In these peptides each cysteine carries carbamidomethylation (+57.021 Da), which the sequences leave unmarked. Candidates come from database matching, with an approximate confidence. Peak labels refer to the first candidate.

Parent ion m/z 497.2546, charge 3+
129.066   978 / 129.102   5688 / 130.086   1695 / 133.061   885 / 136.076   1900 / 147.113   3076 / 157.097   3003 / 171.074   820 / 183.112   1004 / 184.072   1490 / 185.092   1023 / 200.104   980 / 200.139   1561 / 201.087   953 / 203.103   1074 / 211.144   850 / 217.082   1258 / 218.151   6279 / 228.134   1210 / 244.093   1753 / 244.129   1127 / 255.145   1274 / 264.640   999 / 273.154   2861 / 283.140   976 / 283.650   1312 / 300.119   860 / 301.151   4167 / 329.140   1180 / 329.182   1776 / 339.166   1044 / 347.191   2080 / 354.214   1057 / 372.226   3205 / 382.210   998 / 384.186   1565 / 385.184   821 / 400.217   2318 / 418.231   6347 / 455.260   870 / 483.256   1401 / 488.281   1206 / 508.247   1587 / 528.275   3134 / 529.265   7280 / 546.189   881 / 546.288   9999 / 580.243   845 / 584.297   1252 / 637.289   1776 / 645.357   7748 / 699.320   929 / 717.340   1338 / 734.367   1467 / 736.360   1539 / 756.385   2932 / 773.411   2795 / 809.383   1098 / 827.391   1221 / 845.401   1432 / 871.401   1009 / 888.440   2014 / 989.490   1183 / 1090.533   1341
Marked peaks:
| m/z | ion |
|---|---|
| 129.102 | a2 |
| 130.086 | y1-NH3 |
| 147.113 | y1 |
| 157.097 | b2 |
| 185.092 | internal TT-H2O |
| 200.104 | internal QA |
| 200.139 | y2-H2O |
| 201.087 | internal AE |
| 203.103 | internal TT |
| 217.082 | internal TD |
| 218.151 | y2 |
| 228.134 | internal QV |
| 244.093 | internal DQ |
| 244.129 | b3 |
| 264.640 | y5-H2O^2 |
| 273.154 | a4 |
| 283.140 | b4-H2O |
| 301.151 | b4 |
| 329.182 | y3-H2O |
| 347.191 | y3 |
| 372.226 | a5 |
| 382.210 | b5-H2O |
| 400.217 | b5 |
| 418.231 | y4 |
| 483.256 | b6-H2O |
| 528.275 | y5-H2O |
| 529.265 | y5-NH3 |
| 546.288 | y5 |
| 584.297 | b7-H2O |
| 645.357 | y6 |
| 717.340 | b8 |
| 756.385 | y7-NH3 |
| 773.411 | y7 |
| 827.391 | b9-H2O |
| 845.401 | b9 |
| 888.440 | y8 |
| 989.490 | y9 |
| 1090.533 | y10 |
Leading candidate: VGSGVTTDQVQAEAK - high
Modifications: none
Monoisotopic mass: 1488.7420 Da
Mass error: -0.0 ppm
Peptide ends: one end was not made by the enzyme
Residues the ladder does not order: V1-G2

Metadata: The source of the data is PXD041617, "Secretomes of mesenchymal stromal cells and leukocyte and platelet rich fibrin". The sample analysed here came from Homo sapiens. Sample details: material: L-PRF conditioned medium; extract: conditioned medium, 3 kDa ultrafiltration. Proteins were digested with trypsin. Acquisition: HCD on LTQ Orbitrap Elite.